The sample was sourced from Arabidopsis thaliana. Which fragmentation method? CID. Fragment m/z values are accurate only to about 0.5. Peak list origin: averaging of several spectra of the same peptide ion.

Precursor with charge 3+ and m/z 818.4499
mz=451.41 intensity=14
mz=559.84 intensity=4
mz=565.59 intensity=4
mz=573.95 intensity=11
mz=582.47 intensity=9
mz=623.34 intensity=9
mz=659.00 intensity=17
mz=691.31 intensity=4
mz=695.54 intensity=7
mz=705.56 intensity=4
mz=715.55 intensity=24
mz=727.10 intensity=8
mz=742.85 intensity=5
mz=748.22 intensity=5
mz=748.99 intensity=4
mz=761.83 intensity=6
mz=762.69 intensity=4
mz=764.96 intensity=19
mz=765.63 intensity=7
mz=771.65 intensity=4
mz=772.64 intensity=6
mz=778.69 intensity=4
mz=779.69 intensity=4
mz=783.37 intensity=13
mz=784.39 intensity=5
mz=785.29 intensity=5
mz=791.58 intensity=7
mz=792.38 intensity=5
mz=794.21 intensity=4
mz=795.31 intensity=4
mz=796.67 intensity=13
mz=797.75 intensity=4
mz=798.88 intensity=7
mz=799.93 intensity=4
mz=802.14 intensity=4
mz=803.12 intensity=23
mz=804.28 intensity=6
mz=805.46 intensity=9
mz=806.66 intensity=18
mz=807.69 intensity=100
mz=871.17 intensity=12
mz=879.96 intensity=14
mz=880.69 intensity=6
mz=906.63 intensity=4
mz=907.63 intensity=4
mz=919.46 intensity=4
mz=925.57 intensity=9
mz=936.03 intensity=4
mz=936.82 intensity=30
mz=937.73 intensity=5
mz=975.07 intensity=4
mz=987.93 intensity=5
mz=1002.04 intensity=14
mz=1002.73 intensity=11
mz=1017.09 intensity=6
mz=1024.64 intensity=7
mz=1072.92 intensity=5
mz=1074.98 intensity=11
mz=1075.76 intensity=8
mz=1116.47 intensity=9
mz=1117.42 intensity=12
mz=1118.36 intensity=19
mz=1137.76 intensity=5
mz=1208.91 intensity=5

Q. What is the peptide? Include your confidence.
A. (+304.21)-GTTDC(+57.02)LGHVALVTELMK(+304.21) [confident, 99%]

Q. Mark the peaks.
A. 807.69 y12(2+) or y4-NH3, 936.82 b15(2+), 715.55 b11(2+), 764.96 b12(2+), 806.66 b13-H2O(2+) or y4-H2O, 659.00 b10(2+), 1002.04 b16(2+), 451.41 y1, 879.96 b14(2+), 871.17 b14-H2O(2+), 573.95 b8(2+), 925.57 y5, 623.34 b9(2+), 582.47 y2, 695.54 y3, 1024.64 y6, 1137.76 y7, 1208.91 y8

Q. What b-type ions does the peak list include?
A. b8, b9, b10, b11, b12, b14, b15 and b16.

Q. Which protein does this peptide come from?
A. Acetylornithine deacetylase (At4g17830, Q9C5C4), residues 130 to 146.

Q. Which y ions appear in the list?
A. y1, y2, y3, y5, y6, y7 and y8.